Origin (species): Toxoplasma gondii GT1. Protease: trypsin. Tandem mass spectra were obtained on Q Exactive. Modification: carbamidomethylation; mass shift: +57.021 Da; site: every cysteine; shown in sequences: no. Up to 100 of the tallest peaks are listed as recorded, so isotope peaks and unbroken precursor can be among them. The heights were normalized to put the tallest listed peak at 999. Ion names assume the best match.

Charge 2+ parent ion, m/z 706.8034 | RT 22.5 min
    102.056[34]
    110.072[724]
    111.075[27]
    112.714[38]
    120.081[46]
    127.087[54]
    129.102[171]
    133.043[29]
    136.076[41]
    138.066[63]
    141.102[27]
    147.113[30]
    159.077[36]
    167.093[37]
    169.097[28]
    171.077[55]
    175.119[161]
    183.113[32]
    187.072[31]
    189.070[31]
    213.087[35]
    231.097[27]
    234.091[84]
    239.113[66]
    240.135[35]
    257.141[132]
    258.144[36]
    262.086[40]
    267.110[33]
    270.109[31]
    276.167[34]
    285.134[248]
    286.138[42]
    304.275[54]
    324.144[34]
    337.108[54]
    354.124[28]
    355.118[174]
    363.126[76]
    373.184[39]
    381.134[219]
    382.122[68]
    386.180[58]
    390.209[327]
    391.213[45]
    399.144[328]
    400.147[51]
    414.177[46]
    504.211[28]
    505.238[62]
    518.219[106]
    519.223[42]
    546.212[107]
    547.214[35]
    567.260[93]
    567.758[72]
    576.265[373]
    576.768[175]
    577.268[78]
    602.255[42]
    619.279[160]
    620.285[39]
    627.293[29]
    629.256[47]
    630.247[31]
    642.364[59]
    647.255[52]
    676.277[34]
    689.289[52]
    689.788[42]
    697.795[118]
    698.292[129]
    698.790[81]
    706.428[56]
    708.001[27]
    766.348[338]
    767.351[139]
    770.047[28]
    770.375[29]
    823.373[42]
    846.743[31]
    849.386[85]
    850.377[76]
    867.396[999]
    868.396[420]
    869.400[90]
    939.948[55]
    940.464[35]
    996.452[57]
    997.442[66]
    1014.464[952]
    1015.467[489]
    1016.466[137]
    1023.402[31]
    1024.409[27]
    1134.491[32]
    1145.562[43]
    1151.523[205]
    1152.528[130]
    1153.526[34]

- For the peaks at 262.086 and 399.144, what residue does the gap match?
  Observed difference: 137.058. Matching residue: histidine (H). Residue mass: 137.059.

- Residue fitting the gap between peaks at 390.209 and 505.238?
  Peak-to-peak difference 115.029; matches aspartate (D), residue mass 115.027.

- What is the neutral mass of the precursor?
  It is 1411.592 Da, since (m/z − 1.00728) × 2 gives that value.

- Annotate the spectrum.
  175.119 y1 +R, 276.167 y2 +T, 390.209 y3 +N, 505.238 y4 +D, 619.279 y5 +N, 766.348 y6 +F, 867.396 y7 +T, 1014.464 y8 +F, 1151.523 y9 +H, 576.265 y9++, 262.086 b2 +CT, 399.144 b3 +H, 546.212 b4 +F, 647.255 b5 +T, 1023.402 b8 +FND, 373.184 y3-NH3, 602.255 y5-NH3, 849.386 y7-H2O, 850.377 y7-NH3, 996.452 y8-H2O, 997.442 y8-NH3, 1134.491 y9-NH3, 567.260 y9-H2O++, 381.134 b3-H2O, 629.256 b5-H2O, 133.043 a1, 234.091 a2, 518.219 a4, 697.795 p-H2O++, 698.292 p-NH3++, 239.113 int. TH, 257.141 int. HF-CO, 285.134 int. HF, 386.180 int. THF, 110.072 H immonium, 120.081 F immonium, 111.075 H immonium isotope, 258.144 int. HF-CO isotope, 286.138 int. HF isotope, 391.213 y3 isotope, 400.147 b3 isotope, 519.223 a4 isotope, 547.214 b4 isotope, 567.758 y9-H2O++ isotope, 576.768 y9++ isotope, 577.268 y9++ 2nd isotope, 620.285 y5 isotope, 698.790 p-NH3++ isotope, 767.351 y6 isotope, 868.396 y7 isotope, 869.400 y7 2nd isotope, 1015.467 y8 isotope, 1016.466 y8 2nd isotope, 1024.409 b8 isotope, 1152.528 y9 isotope, 1153.526 y9 2nd isotope

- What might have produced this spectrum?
  1) CTHFTFNDNTR: 99%

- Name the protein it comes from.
  Micronemal protein 4 (MIC4, Q9XZH7), residues 267 to 277.